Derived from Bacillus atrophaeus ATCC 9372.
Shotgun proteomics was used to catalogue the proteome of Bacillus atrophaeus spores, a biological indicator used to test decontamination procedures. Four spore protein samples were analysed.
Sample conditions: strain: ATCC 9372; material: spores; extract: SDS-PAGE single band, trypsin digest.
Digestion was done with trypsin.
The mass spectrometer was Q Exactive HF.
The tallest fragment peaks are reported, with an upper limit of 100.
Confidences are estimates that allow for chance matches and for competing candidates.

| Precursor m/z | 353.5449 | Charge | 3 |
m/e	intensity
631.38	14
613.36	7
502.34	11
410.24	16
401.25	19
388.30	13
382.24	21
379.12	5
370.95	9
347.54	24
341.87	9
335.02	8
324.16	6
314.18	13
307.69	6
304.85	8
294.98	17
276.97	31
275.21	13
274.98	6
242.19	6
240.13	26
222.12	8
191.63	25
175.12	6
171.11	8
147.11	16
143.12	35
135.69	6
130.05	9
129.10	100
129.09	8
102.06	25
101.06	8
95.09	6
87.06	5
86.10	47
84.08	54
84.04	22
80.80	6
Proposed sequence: EKGIENLKK
P(correct): 0.99
Modified residues: none
Chemical formula: C46H83N13O15
Matched intensity: 60%
Bond coverage: 6 of 8
Measured neutral mass: 1057.613 Da
Fragment matches:
* 84.04 = immonium E-H2O
* 84.08 = immonium K-NH3
* 86.10 = immonium L/I
* 87.06 = immonium N
* 102.06 = a1
* 129.10 = y1-H2O
* 147.11 = y1
* 240.13 = b2-H2O
* 275.21 = y2
* 347.54 = parent-H2O³⁺
* 388.30 = y3
* 401.25 = y7²⁺
* 410.24 = b4-H2O
* 502.34 = y4
* 631.38 = y5